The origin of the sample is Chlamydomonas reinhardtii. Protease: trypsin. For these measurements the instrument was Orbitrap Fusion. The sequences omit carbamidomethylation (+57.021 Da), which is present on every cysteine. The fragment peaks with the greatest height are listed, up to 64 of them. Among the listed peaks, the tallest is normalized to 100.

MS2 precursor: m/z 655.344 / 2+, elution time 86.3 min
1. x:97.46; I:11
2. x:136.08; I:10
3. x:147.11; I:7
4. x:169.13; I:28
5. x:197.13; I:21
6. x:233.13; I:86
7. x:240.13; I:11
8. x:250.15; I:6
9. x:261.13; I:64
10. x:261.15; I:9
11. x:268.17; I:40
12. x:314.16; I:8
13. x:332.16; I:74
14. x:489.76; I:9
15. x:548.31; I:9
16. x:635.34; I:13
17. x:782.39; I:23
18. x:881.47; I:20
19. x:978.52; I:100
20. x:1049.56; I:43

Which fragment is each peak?
147.11 [y1 +K], 261.15 [y2 +N], 548.31 [y5 +SLS], 635.34 [y6 +S], 782.39 [y7 +F], 881.47 [y8 +V], 978.52 [y9 +P], 489.76 [y9^2+], 1049.56 [y10 +A], 261.13 [b2 +M[Oxidation]I], 332.16 [b3 +A], 197.13 [b2-CH4SO], 268.17 [b3-CH4SO], 314.16 [b3-H2O], 233.13 [a2]

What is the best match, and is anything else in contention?
M[Oxidation]IAPVFSSLSNK
Estimated probability: 0.99

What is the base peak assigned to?
Ion: y9. m/z: 978.52. Corresponds to the last 9 residues (PVFSSLSNK), charge 1+.

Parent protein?
Thioredoxin o (TRXo, Q84XS0), residues 79 to 90.

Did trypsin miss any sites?
No missed cleavages.